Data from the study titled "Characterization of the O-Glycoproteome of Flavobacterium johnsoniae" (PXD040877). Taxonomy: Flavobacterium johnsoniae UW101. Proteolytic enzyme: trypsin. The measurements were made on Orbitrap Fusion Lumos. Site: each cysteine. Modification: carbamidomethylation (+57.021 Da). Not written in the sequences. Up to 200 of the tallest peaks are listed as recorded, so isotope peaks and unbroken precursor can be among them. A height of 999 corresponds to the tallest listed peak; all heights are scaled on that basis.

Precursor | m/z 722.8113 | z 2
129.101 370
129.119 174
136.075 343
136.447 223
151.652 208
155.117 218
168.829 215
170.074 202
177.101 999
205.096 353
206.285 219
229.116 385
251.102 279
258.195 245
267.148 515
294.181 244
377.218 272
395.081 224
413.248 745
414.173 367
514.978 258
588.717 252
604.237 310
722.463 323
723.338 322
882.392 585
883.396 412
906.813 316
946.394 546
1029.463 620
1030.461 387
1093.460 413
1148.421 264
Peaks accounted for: 294.181 -> y2 +FK | 946.394 -> y8 | 1093.460 -> y9 +F | 205.096 -> b2 +GF | 129.101 -> y1-H2O | 377.218 -> y3-CH4SO | 1029.463 -> y9-CH4SO | 177.101 -> a2 | 1030.461 -> y9-CH4SO M+1
First choice: GFFFGDFDAM(+15.99)FK
Conf.: good
Other possibilities: none
Molecular formula: C71H89N13O18S; Error: -6.1 ppm; Matched intensity: 36%; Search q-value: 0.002; From protein: Bifunctional purine biosynthesis protein PurH (purH, A5FJX9); Position in protein: 222-233; Measured neutral mass: 1443.608 Da